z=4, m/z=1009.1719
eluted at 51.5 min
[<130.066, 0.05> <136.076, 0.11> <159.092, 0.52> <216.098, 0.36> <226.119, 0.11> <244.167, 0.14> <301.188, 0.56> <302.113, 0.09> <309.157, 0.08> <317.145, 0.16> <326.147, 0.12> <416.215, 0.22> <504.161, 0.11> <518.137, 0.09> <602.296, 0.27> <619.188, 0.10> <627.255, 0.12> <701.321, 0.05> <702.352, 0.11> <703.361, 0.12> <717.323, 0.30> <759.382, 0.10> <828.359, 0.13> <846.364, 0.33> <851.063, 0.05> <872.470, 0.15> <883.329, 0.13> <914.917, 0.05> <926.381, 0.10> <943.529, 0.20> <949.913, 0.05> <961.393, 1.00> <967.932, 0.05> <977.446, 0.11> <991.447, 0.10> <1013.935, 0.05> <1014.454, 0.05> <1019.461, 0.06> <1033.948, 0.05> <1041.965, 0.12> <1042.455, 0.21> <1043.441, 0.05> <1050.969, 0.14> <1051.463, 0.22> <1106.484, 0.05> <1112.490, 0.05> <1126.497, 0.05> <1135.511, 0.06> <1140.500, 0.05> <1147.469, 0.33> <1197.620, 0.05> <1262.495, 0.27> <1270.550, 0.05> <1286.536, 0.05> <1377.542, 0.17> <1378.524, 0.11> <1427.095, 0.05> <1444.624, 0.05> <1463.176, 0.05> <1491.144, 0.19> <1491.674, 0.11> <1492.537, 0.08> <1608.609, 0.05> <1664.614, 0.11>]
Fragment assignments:
* 244.17 = y2 +PK
* 301.19 = y3 +G
* 416.22 = y4 +D
* 602.30 = y5 +W
* 717.32 = y6 +D
* 846.36 = y7 +E
* 961.39 = y8 +D
* 1147.47 = y9 +W
* 1262.50 = y10 +D
* 1377.54 = y11 +D
* 1492.54 = y12 +D
* 1664.61 = y14 +GD
* 883.33 = y15^2+ +T
* 216.10 = b2 +TN
* 317.15 = b3 +T
* 828.36 = b7
* 1050.97 = b19^2+
* 949.91 = b17-NH3^2+
* 1013.94 = b18-NH3^2+
* 1041.97 = b19-H2O^2+
* 1042.46 = b19-NH3^2+
* 1126.50 = b21-NH3^2+
* 226.12 = internal PQ
* 302.11 = internal WD
* 326.15 = internal PNN
* 627.26 = internal PNNWD
* 136.08 = Y immonium
* 159.09 = W immonium
* 1051.46 = b19^2+ iso1
Best candidate: TNTPNNWDTAFGHPQAYQGPATGDDDDWDEDWDGPK
Assignment confidence: fairly confident
PTMs: none | Calculated mass: 4032.6372 Da | Precursor mass error: +5.3 ppm | Matched intensity: 70%

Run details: Derived from Homo sapiens. Fragmentation | HCD.